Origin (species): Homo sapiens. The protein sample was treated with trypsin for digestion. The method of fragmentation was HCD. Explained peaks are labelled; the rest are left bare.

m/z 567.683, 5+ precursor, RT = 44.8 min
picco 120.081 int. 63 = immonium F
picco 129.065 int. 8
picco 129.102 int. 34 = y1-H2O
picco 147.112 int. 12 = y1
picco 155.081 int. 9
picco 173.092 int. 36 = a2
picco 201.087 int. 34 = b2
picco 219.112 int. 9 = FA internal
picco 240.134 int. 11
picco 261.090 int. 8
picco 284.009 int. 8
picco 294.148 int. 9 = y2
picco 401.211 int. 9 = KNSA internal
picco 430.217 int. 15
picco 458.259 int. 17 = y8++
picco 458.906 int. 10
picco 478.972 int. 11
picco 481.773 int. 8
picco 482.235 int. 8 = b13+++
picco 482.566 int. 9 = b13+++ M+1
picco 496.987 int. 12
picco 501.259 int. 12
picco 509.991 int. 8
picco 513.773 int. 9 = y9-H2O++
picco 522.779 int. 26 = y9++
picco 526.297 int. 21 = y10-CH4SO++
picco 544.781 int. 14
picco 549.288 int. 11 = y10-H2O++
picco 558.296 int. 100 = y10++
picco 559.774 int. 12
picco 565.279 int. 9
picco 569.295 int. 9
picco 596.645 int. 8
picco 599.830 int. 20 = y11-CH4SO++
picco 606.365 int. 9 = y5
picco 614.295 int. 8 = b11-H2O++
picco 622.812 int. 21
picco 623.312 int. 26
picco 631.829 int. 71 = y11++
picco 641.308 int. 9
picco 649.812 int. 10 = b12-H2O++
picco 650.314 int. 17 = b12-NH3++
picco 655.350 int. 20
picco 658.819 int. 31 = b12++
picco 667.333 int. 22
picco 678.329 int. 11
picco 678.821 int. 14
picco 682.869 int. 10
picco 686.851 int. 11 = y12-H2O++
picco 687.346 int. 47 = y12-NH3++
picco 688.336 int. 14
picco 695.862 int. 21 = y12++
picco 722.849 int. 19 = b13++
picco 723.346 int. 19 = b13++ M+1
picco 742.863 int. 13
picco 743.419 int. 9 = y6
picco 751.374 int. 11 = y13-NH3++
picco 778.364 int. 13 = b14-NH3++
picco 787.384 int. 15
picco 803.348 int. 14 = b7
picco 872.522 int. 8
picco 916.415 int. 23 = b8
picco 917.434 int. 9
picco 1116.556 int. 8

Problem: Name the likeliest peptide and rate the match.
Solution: AEEKTEDLKNSAQQFAETAHKLAM[Oxidation]K
Confidence in the match: very strong

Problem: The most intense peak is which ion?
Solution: The peak at m/z 558.296 is assigned to y10++, which represents the last 10 residues (AETAHKLAMK), charge 2+.